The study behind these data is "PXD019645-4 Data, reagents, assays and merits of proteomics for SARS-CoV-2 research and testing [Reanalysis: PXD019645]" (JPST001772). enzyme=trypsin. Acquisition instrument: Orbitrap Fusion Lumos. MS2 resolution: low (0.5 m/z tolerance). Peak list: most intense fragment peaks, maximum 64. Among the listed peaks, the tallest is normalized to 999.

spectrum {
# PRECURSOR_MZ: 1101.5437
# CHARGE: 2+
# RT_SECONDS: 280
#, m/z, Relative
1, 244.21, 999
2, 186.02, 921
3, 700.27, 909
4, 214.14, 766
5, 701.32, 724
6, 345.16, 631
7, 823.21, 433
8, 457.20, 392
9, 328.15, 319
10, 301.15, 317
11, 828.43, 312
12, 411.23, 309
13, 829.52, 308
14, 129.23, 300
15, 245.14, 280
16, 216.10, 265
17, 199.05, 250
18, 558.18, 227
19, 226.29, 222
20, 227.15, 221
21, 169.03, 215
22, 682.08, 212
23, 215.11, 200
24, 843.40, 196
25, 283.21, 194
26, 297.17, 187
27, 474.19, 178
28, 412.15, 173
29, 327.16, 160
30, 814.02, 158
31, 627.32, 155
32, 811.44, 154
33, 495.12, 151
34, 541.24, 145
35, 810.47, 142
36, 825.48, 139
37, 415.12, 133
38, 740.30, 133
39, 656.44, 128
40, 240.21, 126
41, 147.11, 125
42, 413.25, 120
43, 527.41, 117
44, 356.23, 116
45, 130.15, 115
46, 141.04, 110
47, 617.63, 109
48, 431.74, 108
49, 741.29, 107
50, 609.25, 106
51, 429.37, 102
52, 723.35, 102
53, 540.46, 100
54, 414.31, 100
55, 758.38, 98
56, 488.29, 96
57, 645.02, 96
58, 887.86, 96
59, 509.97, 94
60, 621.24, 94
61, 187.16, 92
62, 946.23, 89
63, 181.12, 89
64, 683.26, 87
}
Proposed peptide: NVSQESLETKEEKPEETPK
Assignment confidence: confident, 99%
Lower-ranked matches: n/a
PTMs: none
Chemical formula: C92H152N24O38
Calculated mass: 2201.0699 Da
Intensity explained: 53%
Bonds covered: 10 of 18
Precursor neutral mass: 2201.073 Da
Residues the ladder does not order: N1-V2, Q4-E5, S6-L7, E8-E12, P14-E15
Peak labels: 147.11 = y1, 186.02 = a2, 214.14 = b2, 244.21 = y2, 283.21 = b3-H2O, 301.15 = b3, 327.16 = y3-H2O, 328.15 = y3-NH3, 345.16 = y3, 411.23 = b4-H2O, 457.20 = y4-NH3, 474.19 = y4, 541.24 = b5-NH3, 558.18 = b5, 627.32 = b6-H2O, 700.27 = y6, 740.30 = b7-H2O, 758.38 = b7, 811.44 = y7-NH3, 823.21 = y14++, 828.43 = y7